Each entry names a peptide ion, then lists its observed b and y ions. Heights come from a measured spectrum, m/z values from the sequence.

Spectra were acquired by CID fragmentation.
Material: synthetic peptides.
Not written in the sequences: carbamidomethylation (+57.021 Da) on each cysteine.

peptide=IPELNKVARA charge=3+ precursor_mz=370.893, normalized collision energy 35
208.6344	1	y4++
317.1932	2	y3
416.2616	1	y4
450.7667	7	y8++
499.2931	100	y9++

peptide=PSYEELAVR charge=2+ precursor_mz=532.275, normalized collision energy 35
175.1190	14	y1
185.0921	16	b2
274.1874	9	y2
294.1792	1	y5++
345.2245	24	y3
348.1554	16	b3
358.7005	2	y6++
440.2322	10	y7++
458.3085	36	y4
477.1980	25	b4
483.7482	5	y8++
587.3511	56	y5
606.2406	16	b5
716.3937	62	y6
719.3246	11	b6
790.3618	8	b7
879.4570	100	y7
889.4302	8	b8
966.4891	60	y8

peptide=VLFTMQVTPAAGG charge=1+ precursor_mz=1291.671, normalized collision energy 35
372.1878	1	y5
461.2758	1	b4
473.2354	6	y6
572.3038	3	y7
592.3163	3	b5
700.3624	5	y8
720.3749	14	b6
819.4433	32	b7
831.4029	3	y9
920.4910	61	b8
932.4506	3	y10
1017.5438	3	b9
1079.5190	5	y11
1088.5809	24	b10
1159.6180	100	b11
1216.6394	29	b12

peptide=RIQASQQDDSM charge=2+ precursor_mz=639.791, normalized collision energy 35
237.0903	10	y2
270.1924	4	b2
352.1173	2	y3
398.2510	24	b3
406.7223	2	b7++
464.2358	3	b8++
467.1442	8	y4
469.2881	26	b4
521.7493	12	b9++
556.3202	57	b5
565.2653	100	b10++
595.2028	20	y5
684.3787	33	b6
723.2614	12	y6
810.2934	17	y7
812.4373	32	b7
881.3306	18	y8
927.4643	18	b8
1009.3891	7	y9
1042.4912	31	b9
1129.5232	15	b10

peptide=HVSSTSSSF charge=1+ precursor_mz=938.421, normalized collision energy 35
324.1666	22	b3
340.1503	2	y3
411.1987	13	b4
427.1823	8	y4
512.2463	46	b5
528.2300	9	y5
599.2784	61	b6
615.2620	9	y6
686.3104	55	b7
702.2941	60	y7
773.3424	100	b8
801.3625	18	y8

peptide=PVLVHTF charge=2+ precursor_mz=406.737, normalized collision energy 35
166.0863	5	y1
197.1284	49	b2
267.1339	26	y2
273.6736	10	b5++
308.6763	2	y5++
310.2125	17	b3
324.1974	52	b6++
503.2613	11	y4
546.3398	22	b5
616.3453	100	y5
647.3875	3	b6
715.4138	12	y6

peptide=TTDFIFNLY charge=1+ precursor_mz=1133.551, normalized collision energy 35
465.1980	2	b4
556.2766	7	y4
578.2820	4	b5
669.3607	3	y5
725.3505	8	b6
816.4291	2	y6
839.3934	15	b7
952.4775	100	b8

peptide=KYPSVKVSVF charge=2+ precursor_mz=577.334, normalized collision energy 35
265.1547	2	y2
292.1656	26	b2
389.2183	2	b3
401.7447	2	b7++
431.7553	15	y8++
451.2551	1	y4
476.2504	2	b4
494.7949	12	b9++
513.2869	29	y9++
678.4185	2	y6
703.4138	2	b6
765.4505	4	y7
802.4822	5	b7
862.5033	100	y8
889.5142	2	b8
988.5826	2	b9
1025.5667	23	y9

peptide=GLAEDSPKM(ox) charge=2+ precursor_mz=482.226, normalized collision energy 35
166.0532	10	y1
171.1128	28	b2
242.1499	33	b3
294.1482	32	y2
361.6549	2	y6++
371.1925	29	b4
391.2010	48	y3
397.1735	89	y7++
453.7155	2	y8++
573.2515	26	b6
593.2599	100	y5
670.3043	3	b7
722.3026	65	y6
793.3397	96	y7
798.3992	23	b8

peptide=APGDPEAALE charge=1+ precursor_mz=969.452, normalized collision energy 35
341.1456	5	b4
403.2187	2	y4
438.1983	1	b5
567.2409	21	b6
629.3141	84	y6
638.2780	28	b7
709.3151	56	b8
744.3410	2	y7
801.3625	4	y8
822.3992	100	b9
898.4153	9	y9

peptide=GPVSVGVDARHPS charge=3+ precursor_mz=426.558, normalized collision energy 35
155.0815	11	b2
203.1026	8	y2
254.1499	10	b3
284.1535	28	y5++
340.1616	1	y3
341.1819	4	b4
391.2012	5	y7++
419.7119	10	y8++
440.2504	4	b5
469.2462	13	y9++
469.7563	11	b10++
512.7621	100	y10++
538.2858	7	b11++
562.2964	59	y11++
567.2997	4	y5
586.8122	4	b12++
596.3402	1	b7
610.8228	4	y12++
682.3267	2	y6
711.3672	5	b8